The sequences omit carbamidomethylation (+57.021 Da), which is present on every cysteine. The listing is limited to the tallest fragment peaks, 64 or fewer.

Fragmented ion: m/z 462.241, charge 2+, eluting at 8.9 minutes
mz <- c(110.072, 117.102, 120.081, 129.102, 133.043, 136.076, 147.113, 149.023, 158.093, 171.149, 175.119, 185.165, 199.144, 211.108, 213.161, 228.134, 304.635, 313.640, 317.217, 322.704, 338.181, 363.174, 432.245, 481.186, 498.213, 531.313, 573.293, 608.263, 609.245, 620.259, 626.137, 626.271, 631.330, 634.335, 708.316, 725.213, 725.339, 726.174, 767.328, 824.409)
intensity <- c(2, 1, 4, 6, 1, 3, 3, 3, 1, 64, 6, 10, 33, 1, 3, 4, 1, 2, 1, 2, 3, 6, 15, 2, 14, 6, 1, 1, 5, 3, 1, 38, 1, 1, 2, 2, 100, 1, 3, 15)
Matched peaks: y5 at 725.339 | a2 at 171.149 | y4 at 626.271 | b2 at 199.144 | y6 at 824.409 | y3 at 498.213 | y5 2+ at 363.174 | y1 at 175.119 | y4-NH3 at 609.245 | int. VQ at 228.134 | imm Y at 136.076 | y2 at 338.181 | y3-NH3 at 481.186 | y4 2+ at 313.640 | y5-NH3 at 708.316 | y4-H2O at 608.263 | imm C(cam) at 133.043 | y1-NH3 at 158.093
Interpretation: VVVQCYR (almost certain)
Formula: C40H66N12O11S; Monoisotopic mass: 922.4695 Da; Matched intensity: 81%; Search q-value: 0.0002; Precursor neutral mass: 922.467 Da; Order taken from the database: none

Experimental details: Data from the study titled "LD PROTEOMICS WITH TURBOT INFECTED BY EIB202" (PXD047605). Source species: Scophthalmus maximus. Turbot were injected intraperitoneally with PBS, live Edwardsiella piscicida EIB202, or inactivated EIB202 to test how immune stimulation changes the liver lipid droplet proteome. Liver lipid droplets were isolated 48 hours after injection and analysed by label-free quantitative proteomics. Recorded for this sample: material: liver lipid droplets; time: 48 hours post-injection; treatment: PBS injection (control). Protein digestion was performed with trypsin. Instrument used: Q Exactive HF. Fragmentation used: HCD.